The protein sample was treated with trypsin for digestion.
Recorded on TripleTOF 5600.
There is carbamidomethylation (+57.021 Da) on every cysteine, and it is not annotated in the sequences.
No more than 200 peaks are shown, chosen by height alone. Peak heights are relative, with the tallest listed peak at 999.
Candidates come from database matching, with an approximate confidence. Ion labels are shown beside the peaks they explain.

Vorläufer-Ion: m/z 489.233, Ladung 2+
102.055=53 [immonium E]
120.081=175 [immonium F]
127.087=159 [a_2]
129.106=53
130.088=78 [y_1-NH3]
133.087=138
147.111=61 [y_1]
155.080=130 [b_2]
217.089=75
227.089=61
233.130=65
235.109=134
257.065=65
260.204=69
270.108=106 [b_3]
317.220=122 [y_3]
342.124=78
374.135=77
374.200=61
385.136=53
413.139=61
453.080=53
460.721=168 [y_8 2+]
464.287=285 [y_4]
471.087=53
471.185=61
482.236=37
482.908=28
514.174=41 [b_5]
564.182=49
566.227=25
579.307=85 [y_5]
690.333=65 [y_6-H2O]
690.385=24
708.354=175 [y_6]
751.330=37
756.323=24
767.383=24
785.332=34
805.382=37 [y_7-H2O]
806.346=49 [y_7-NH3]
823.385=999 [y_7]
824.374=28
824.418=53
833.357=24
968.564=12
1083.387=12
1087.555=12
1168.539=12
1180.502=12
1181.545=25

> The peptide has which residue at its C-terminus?
Residue: lysine (K).

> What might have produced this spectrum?
GPDEDFGIK
Est. probability: 99%

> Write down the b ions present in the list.
b2, b3 and b5.

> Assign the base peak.
m/z 823.385 represents y_7, namely the last 7 residues (DEDFGIK), charge 1+.